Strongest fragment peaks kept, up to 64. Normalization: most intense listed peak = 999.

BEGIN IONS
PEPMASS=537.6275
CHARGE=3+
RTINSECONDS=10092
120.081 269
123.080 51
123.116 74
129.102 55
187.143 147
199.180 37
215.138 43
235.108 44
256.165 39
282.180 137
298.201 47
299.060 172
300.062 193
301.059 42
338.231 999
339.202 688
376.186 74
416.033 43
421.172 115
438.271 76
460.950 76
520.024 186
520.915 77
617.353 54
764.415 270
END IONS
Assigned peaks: imm. F 120.081, y1-H2O 129.102, b2 235.108, b4 421.172, y5 617.353, y6 764.415
Peptide: FSADIVTLFDLIEK
Confidence in the match: 90%
PTMs: none
Calculated mass: 1609.8603 Da
Precursor error: +0.2 ppm
Share of listed intensity explained: 20%
Backbone bonds with an ion: 4 of 13
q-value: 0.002
Order not shown by the fragments: F1-S2, A3-D4, I5-L8, D10-K14

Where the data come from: The sample was taken from Saccharomyces cerevisiae. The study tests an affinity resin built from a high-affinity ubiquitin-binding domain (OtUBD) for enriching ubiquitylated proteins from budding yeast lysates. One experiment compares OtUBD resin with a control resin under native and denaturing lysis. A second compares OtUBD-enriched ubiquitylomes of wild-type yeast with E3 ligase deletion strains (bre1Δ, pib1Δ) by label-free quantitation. Proteolysis was carried out with trypsin. Analysis was carried out on Q Exactive.